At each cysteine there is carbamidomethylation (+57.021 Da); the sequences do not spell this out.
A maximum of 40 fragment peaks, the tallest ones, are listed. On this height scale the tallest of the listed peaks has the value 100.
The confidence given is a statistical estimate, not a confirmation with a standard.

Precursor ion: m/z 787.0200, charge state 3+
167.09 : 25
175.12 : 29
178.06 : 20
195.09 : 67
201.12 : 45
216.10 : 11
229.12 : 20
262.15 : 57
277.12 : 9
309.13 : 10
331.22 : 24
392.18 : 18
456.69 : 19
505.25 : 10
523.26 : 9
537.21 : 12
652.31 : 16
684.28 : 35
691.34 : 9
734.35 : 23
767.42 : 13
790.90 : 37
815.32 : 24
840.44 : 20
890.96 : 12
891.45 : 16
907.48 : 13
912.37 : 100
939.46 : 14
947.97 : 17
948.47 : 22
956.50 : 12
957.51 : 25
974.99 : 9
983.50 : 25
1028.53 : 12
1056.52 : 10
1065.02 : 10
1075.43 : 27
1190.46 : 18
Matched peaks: 175.12 y1 +R, 262.15 y2 +S, 537.21 y4 +CD, 684.28 y5 +F, 815.32 y6 +M, 912.37 y7 +P, 456.69 y7 2+, 1075.43 y8 +Y, 1190.46 y9 +D, 195.09 b2 +GH, 309.13 b3 +N, 523.26 b5 +TL, 652.31 b6 +E, 1056.52 b9 +KFE, 505.25 b5-H2O, 167.09 a2, 201.12 int LD-CO, 216.10 int NT, 229.12 int LD, 277.12 int FE, 392.18 int LDY
Match: GHNTLEKFELDYPMFCDSR [very strong, 99%]
Modified residues: only the fixed ones | Formula: C103H151N27O33S2 | Calculated monoisotopic mass: 2358.0409 Da | Bonds covered: 13 of 18 | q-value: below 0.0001 | Protein's organism: Echinococcus multilocularis | Measured neutral mass: 2358.038 Da | Residues the ladder does not order: G1-H2, T4-L5, K7-E9, C16-D17

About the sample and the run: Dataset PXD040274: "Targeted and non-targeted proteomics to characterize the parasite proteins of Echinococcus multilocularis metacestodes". Source species: Echinococcus multilocularis. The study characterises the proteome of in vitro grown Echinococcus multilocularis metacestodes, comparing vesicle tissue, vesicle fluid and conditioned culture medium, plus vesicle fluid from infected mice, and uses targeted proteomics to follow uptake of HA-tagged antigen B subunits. Recorded for this sample: material: metacestode vesicle tissue; method: nanoLC C18, Q Exactive, data-dependent label-free. Digestion was done with trypsin. Fragmentation used: HCD.